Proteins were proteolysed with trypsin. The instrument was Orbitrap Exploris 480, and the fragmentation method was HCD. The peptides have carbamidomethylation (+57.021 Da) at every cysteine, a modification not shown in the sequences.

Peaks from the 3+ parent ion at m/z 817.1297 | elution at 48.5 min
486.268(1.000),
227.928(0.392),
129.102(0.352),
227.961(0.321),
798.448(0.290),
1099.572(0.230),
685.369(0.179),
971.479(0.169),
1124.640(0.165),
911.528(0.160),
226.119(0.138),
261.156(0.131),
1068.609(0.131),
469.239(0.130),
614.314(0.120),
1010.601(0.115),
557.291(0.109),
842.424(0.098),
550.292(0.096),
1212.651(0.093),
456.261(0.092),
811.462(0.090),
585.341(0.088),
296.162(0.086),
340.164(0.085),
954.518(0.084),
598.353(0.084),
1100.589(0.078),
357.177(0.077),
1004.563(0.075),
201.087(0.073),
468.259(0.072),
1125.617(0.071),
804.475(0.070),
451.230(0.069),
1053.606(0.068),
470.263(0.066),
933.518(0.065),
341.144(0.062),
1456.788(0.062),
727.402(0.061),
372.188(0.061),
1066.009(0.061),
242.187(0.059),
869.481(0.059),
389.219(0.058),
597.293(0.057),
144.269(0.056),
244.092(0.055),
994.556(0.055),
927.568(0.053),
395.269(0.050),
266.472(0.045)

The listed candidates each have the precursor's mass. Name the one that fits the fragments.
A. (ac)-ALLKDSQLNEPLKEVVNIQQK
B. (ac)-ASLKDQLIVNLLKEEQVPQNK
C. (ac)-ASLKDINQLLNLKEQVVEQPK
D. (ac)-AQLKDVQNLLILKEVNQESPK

Select B ((ac)-ASLKDQLIVNLLKEEQVPQNK). Matched b and y ion counts: 3 for A, 19 for B, 4 for C and 0 for D.

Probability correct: 99%
Peak annotations: 261.156 -> y2, 389.219 -> y3, 486.268 -> y4, 585.341 -> y5, 842.424 -> y7, 971.479 -> y8, 1099.572 -> y9, 550.292 -> y9++, 1212.651 -> y10, 1004.563 -> y17++, 1068.609 -> y18++, 201.087 -> b2, 557.291 -> b5, 798.448 -> b7, 911.528 -> b8, 456.261 -> b8++, 1010.601 -> b9, 1124.640 -> b10, 804.475 -> b14++, 129.102 -> y1-H2O, 372.188 -> y3-NH3, 468.259 -> y4-H2O, 469.239 -> y4-NH3, 296.162 -> b3-H2O, 811.462 -> parent-NH3+++, 226.119 -> int. PQ, 242.187 -> int. LK, 244.092 -> int. DQ, 340.164 -> int. PQN, 357.177 -> int. DQL, 470.263 -> int. DQLI